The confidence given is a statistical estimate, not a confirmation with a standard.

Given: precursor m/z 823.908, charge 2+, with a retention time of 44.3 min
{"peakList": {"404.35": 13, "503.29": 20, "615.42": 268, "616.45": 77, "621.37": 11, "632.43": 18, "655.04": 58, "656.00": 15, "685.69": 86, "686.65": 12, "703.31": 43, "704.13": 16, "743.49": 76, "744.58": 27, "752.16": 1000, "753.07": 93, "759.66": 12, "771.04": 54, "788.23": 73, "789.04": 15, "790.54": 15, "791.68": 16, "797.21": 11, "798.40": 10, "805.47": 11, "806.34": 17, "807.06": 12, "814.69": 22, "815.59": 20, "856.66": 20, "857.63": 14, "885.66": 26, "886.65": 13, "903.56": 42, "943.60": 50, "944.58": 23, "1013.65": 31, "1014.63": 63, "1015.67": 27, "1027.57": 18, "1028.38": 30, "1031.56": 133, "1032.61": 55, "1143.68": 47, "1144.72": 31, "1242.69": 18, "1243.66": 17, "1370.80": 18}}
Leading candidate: M[Oxidation]QQVEASLQPETLR via the M+1 peak
Chance of being right: 90%
Elemental formula: C68H116N20O25S | Explained intensity: 41% | Residues the ladder does not order: M1-Q2, Q3-V4, S7-L8, P10-R14
Ions assigned:
ion	m/z
y5	615.42
y6	743.49
y8	943.60
y9	1014.63
y10	1143.68
y12^2	685.69
b4	503.29
b6	703.31
b8	903.56
b9	1031.56
b9-18	1013.65
precursor-18^2	814.69
y5+i	616.45
b6+i	704.13
y6+i	744.58
y8+i	944.58
y9+i	1015.67
b9+i	1032.61
y10+i	1144.72

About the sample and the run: Species sampled: Mus musculus. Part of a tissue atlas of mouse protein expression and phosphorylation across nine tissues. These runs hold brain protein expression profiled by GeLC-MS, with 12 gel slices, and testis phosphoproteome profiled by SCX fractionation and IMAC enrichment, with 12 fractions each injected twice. Enzyme used for proteolysis: trypsin. Measured on LTQ Orbitrap (CID). Expect fragment mass errors of up to 0.5 m/z.